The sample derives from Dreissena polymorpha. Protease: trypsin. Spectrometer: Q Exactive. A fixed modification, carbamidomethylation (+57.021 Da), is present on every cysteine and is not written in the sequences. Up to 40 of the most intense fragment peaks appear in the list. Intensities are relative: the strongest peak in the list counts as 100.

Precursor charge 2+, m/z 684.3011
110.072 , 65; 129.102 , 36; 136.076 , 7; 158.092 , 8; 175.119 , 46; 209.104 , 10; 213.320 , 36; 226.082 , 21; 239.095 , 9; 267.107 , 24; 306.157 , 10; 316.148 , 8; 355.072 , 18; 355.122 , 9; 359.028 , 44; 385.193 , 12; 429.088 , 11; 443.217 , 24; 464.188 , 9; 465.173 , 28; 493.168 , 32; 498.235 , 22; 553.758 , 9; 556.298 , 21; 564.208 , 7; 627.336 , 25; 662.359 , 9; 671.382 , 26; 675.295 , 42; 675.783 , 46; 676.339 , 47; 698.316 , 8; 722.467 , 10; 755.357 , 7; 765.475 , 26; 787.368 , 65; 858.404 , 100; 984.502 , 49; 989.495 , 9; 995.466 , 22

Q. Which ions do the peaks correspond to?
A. 175.119 y1 +R, 306.157 y2 +M, 443.217 y3 +H, 556.298 y4 +L, 627.336 y5 +A, 787.368 y6 +C, 858.404 y7 +A, 995.466 y8 +H, 498.235 y8^2, 158.092 y1-NH3, 553.758 y9-H2O^2, 226.082 b2-H2O, 355.122 b3-H2O, 493.168 b4-NH3, 564.208 b5-NH3, 675.295 precursor-H2O^2, 675.783 precursor-NH3^2, 209.104 int HA, 267.107 int EH, 110.072 imm. H

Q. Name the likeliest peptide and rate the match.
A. QDEHACALHMR (prob. 0.99)

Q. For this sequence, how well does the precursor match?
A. The error is +0.4 ppm relative to the theoretical m/z of 684.3008.

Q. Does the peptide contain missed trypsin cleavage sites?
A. No.

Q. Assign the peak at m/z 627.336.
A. The identity of the m/z 627.336 peak is y5: the last 5 residues (ALHMR), charge 1+.

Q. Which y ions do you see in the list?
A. y1, y2, y3, y4, y5, y6, y7 and y8.